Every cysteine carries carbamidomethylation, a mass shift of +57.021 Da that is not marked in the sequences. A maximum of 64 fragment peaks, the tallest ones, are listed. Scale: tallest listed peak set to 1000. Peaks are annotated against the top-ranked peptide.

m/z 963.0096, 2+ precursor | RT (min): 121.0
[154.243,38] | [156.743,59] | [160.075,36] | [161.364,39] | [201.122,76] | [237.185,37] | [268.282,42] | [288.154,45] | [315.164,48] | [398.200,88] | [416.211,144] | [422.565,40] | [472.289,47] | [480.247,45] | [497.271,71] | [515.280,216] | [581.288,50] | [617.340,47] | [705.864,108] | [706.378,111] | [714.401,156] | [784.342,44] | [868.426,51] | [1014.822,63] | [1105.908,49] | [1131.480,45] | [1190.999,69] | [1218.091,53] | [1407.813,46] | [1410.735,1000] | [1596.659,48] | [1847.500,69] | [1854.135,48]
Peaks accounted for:
617.340  y4
714.401  y5
1410.735  y11
705.864  y11^2+
201.122  b2
288.154  b3
416.211  b4
515.280  b5
398.200  b4-18
497.271  b5-18
315.164  int(SQV)
Match: SLSQVPEDEILPELK(+100.02)K
Estimated probability: 85%
Modified residues: succinylation on K15; Formula: C85H141N19O31; Explained intensity: 64%; Cleavages seen: 6 of 15; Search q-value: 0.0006; Organism: Saccharomyces cerevisiae; Measured neutral mass: 1924.005 Da; Residues whose order the peaks leave open: S1-L2, P6-L11, E13-K16

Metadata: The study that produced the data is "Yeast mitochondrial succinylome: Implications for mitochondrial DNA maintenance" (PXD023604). The origin of the sample is Saccharomyces cerevisiae. Sample details: material: mitochondria (mitoplasts); genotype: wild type; extract: anti-succinyllysine enrichment. The digestion used trypsin. Spectra were acquired by HCD fragmentation; the instrument was LTQ Orbitrap Elite.